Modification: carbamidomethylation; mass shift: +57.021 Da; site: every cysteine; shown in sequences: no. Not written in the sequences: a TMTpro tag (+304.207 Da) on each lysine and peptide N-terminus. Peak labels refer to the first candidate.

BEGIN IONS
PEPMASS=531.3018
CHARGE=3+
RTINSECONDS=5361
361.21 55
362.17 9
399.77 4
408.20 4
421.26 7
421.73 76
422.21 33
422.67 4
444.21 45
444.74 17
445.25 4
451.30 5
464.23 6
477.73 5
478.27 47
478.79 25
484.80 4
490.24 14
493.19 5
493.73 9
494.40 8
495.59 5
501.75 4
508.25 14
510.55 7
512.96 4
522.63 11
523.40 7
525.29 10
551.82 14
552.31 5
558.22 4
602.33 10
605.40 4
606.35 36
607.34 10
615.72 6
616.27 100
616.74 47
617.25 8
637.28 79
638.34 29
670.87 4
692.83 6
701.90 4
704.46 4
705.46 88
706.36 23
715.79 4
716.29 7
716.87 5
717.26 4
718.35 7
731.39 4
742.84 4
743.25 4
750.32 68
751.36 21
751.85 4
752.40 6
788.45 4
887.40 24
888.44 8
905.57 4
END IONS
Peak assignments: 361.21 = y2; 490.24 = y3; 637.28 = y4; 750.32 = y5; 887.40 = y6; 444.21 = y6^2+; 493.73 = y7^2+; 493.19 = b2; 606.35 = b3; 705.46 = b4; 421.73 = b5^2+; 478.27 = b6^2+; 551.82 = b7^2+; 616.27 = b8^2+; 525.29 = precursor-H2O^3+; 362.17 = y2 isotope; 607.34 = b3 isotope; 638.34 = y4 isotope; 706.36 = b4 isotope; 751.36 = y5 isotope; 888.44 = y6 isotope
Assignment: TSIVHLFEWR
Estimated probability: 99%
Chemical formula: C69[13C]7H115N17[15N]2O18
Monoisotopic mass: 1590.8843 Da
Mass error: -0.5 ppm
Explained intensity: 70%

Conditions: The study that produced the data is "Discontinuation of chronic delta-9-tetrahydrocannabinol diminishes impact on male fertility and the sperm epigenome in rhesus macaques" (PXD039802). Material from Macaca mulatta was analysed. Recorded for this sample: run type: fraction series; material: seminal fluid; mixed conditions: pre-THC, moderate THC, heavy THC and post-discontinuation samples plus pooled reference. The digesting enzyme was trypsin. Instrument used: Orbitrap Fusion. Fragment tolerance: 0.5 m/z.